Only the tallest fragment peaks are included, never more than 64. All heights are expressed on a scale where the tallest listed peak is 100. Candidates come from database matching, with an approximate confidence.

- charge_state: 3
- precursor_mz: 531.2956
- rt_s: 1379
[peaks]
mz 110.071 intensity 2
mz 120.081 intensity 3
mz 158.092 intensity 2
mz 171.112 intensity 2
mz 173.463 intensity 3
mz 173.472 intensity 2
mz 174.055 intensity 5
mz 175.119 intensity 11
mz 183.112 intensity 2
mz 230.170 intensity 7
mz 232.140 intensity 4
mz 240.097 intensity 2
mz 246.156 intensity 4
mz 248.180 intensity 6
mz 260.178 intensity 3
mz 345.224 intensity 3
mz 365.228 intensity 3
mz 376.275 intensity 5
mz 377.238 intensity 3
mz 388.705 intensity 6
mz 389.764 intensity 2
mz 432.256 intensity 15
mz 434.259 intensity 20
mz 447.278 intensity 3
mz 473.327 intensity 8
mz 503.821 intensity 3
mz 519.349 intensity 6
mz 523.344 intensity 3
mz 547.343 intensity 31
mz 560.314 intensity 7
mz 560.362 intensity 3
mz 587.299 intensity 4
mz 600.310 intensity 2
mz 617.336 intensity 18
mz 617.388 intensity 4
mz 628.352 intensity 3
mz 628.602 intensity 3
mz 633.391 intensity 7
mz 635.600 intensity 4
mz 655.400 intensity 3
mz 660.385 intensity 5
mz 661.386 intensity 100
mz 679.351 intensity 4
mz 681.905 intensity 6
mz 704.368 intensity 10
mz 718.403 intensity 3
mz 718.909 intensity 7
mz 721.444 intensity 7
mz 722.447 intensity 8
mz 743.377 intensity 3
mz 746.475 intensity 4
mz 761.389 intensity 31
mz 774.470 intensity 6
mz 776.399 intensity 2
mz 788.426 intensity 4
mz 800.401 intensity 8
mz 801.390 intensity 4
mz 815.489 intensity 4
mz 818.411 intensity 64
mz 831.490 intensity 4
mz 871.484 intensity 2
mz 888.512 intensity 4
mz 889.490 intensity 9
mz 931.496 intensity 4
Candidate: [TMT6plex]-FGINIGGSGQSAVR
Reliability: almost certain
Other contenders: none
Matched intensity: 72%
Backbone bonds with an ion: 12 of 13
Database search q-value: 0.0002
Protein's organism: Chaetomium thermophilum
Precursor neutral mass: 1590.865 Da
Stretches of unproven order: A12-V13
Ions assigned: b4 at 661.386; y9 at 818.411; y8 at 761.389; b3 at 547.343; b2 at 434.259; y6 at 617.336; y4 at 432.256; y1 at 175.119; y7 at 704.368; y9-H2O at 800.401; cleaved tag at 230.170; a4 at 633.391; y5 at 560.314; b5 at 774.470; a3 at 519.349; a5 at 746.475; b6 at 831.490; y10 at 931.496; y9-NH3 at 801.390; b7 at 888.512; y3 at 345.224; b1 at 377.238; F immonium at 120.081; y8-H2O at 743.377; y1-NH3 at 158.092; y6-NH3 at 600.310; internal GI at 171.112; b7-NH3 at 871.484

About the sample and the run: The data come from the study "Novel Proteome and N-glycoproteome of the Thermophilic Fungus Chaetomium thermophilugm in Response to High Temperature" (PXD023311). The analysed material came from Thermochaetoides thermophila. The sample: strain: CGMCC 3.17990; material: mycelium; medium: CCM medium; time: 3 days growth; temperature: 30, 50 and 55 °C mixed in one TMT set; fraction: 15. The digestion used trypsin. The instrument was Q Exactive Plus, and the fragmentation method was HCD.